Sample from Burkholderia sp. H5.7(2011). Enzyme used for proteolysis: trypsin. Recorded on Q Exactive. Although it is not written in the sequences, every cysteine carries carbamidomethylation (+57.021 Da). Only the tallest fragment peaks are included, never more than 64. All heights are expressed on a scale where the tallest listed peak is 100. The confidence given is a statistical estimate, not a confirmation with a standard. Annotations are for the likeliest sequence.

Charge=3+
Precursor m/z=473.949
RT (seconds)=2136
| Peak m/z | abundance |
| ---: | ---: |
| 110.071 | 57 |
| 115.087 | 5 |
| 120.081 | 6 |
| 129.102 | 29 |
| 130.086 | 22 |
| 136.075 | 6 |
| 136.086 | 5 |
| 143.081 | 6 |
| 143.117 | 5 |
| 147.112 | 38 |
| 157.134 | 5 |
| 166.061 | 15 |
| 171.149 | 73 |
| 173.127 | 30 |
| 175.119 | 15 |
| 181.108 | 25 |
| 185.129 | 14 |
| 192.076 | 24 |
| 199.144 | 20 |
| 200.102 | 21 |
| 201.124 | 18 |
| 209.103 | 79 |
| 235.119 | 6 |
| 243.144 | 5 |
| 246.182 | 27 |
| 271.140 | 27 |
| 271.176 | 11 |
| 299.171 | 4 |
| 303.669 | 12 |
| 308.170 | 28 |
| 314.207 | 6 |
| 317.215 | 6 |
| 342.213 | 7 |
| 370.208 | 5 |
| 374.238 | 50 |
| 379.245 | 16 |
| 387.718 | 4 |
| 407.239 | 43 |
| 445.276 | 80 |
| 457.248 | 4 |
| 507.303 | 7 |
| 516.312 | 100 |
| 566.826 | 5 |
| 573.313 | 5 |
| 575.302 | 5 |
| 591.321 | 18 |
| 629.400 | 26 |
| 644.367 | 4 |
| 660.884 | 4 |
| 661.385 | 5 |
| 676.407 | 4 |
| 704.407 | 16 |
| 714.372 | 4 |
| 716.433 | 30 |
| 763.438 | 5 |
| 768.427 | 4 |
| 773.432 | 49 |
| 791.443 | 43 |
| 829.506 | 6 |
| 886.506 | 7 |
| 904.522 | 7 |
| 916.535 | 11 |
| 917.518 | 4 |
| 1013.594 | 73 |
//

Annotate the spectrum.
y1 +K: 147.11
y2 +V: 246.18
y3 +A: 317.22
y4 +G: 374.24
y5 +A: 445.28
y6 +A: 516.31
y7 +L: 629.40
y8 +S: 716.43
y9 +L: 829.51
y10 +S: 916.54
y11 +P: 1013.59
y11++: 507.30
y14++ +VAH: 660.88
b2 +VV: 199.14
b4 +AH: 407.24
b6 +PS: 591.32
b7 +L: 704.41
b8 +S: 791.44
b9 +L: 904.52
y1-H2O: 129.10
y1-NH3: 130.09
y12-H2O++: 566.83
b6-H2O: 573.31
b8-H2O: 773.43
b9-H2O: 886.51
a2: 171.15
a4: 379.25
a7: 676.41
internal-AA-CO: 115.09
internal-AA: 143.08
internal-LA-CO: 157.13
internal-SL-CO: 173.13
internal-AH-CO: 181.11
internal-LA: 185.13
internal-AAG: 200.10
internal-SL: 201.12
internal-AH: 209.10
internal-HP: 235.12
internal-AAGA: 271.14
internal-AGAV: 299.17
internal-VAH: 308.17
internal-LSL: 314.21
imm(H): 110.07
y14++ isotope: 661.39

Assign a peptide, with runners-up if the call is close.
VVAHPSLSLAAGAVK
Confidence: firm, 99%

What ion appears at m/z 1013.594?
You are looking at y11 at m/z 1013.594, which corresponds to the last 11 residues (PSLSLAAGAVK), charge 1+.

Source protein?
UvrABC system protein A (uvrA, A0AAX2RNA4, Burkholderia cepacia), residues 302 to 316 (not unique: other genes encoding it, 1).

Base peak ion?
Assignment for m/z 516.312: y6, i.e. the last 6 residues (AAGAVK), charge 1+.